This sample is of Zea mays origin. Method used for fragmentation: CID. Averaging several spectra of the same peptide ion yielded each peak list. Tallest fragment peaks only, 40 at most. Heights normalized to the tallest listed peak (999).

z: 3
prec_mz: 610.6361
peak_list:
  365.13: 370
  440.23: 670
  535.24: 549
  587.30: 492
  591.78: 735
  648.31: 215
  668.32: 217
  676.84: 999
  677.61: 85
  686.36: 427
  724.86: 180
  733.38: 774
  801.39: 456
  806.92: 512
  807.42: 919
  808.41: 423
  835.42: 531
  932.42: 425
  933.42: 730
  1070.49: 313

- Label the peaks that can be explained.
  y3 +HQR 440.23
y4 +F 587.30
y5 +V 686.36
y6 +D 801.39
y7 +M 932.42
y9^2 +LH 591.78
y11^2 +GL 676.84
y12^2 +L 733.38
y13^2 +F 806.92
y14^2 +G 835.42
b3 +C[+57.0215]GF 365.13
b6 +LGL 648.31
y11-NH3^2 668.32
y12-NH3^2 724.86
y13^2 isotope 807.42

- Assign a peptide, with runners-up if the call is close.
  C[+57.0215]GFLGLLHMDVFHQR (99%)

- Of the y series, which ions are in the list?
  y3, y4, y5, y6, y7, y9, y11, y12, y13 and y14.

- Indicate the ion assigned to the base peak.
  The peak at m/z 676.84 is assigned to y11^2, which represents the last 11 residues (GLLHMDVFHQR), charge 2+.